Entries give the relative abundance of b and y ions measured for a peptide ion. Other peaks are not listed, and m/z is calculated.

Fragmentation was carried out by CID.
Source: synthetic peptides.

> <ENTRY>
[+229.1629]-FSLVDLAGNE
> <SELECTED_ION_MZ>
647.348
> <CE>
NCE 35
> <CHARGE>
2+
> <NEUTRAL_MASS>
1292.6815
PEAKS
262.103;14.3[y2]  319.125;45.7[y3]  377.239;11.4[b1]  390.162;37.1[y4]
464.271;11.4[b2]  503.246;20.0[y5]  577.355;60.0[b3]  618.273;100.0[y6]
676.423;62.8[b4]  717.341;8.6[y7]  791.450;34.3[b5]  830.425;11.4[y8]
904.534;62.8[b6]  975.571;48.6[b7]  1032.593;20.0[b8]

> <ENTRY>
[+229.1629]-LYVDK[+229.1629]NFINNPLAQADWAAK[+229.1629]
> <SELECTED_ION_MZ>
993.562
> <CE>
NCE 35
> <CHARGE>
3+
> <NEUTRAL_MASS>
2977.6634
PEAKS
343.254;11.3[b1]  376.276;43.6[y1]  410.232;3.2[y5++]  447.313;22.6[y2]
506.318;11.3[b2]  509.780;3.2[y7++]  518.350;14.5[y3]  539.339;6.5[b5++]
596.361;19.4[b6++]  601.840;4.8[y9++]  605.386;8.1[b3]  650.367;16.1[y10++]
669.895;22.6[b7++]  704.429;61.3[y4]  720.413;40.3[b4]  726.437;30.6[b8++]
764.409;6.5[y12++]  783.458;46.8[b9++]  819.456;32.3[y5]  820.952;21.0[y13++]
840.480;70.9[b10++]  889.006;21.0[b11++]  890.493;38.7[y6]  894.486;12.9[y14++]
945.548;62.9[b12++]  951.507;16.1[y15++]  981.067;29.0[b13++]  1018.552;25.8[y7]
1045.096;29.0[b14++]  1077.671;9.7[b5]  1080.615;32.3[b15++]  1089.589;35.5[y8]
1130.136;32.3[y16++]  1138.128;100.0[b16++]  1187.650;14.5[y17++]  1191.714;9.7[b6]
1202.673;25.8[y9]  1231.168;9.7[b17++]  1237.184;6.5[y18++]  1266.686;16.1[b18++]
1299.726;33.9[y10]  1302.205;19.4[b19++]  1318.715;27.4[y19++]  1338.782;12.9[b7]
1413.769;16.1[y11]  1451.866;9.7[b8]  1527.812;8.1[y12]  1565.909;6.5[b9]
1640.896;1.6[y13]  1679.952;9.7[b10]  1890.089;1.6[b12]

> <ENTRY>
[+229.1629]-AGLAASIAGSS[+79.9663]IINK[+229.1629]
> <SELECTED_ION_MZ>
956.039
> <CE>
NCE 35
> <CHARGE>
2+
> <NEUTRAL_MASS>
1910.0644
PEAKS
301.207;5.0[b1]  358.229;15.0[b2]  376.276;81.0[y1]  471.313;14.0[b3]
490.319;27.0[y2]  542.350;21.0[b4]  549.792;6.0[y8++]  603.403;31.0[y3]
606.334;5.0[y9++]  613.387;29.0[b5]  649.850;11.0[y10++]  685.368;9.0[y11++]
700.419;42.0[b6]  716.487;37.0[y4]  720.887;23.0[y12++]  777.429;15.0[y13++]
805.939;19.0[y14++]  813.503;51.0[b7]  883.485;65.0[y5]  884.540;100.0[b8]
941.562;64.0[b9]  970.517;14.0[y6]  1027.539;36.0[y7]  1028.594;33.0[b10]
1098.576;20.0[y8]  1195.592;11.0[b11]  1211.660;27.0[y9]  1298.692;21.0[y10]
1308.676;9.0[b12]  1369.729;12.0[y11]  1421.760;18.0[b13]  1440.766;8.0[y12]
1535.803;26.0[b14]  1553.850;11.0[y13]  1610.872;4.0[y14]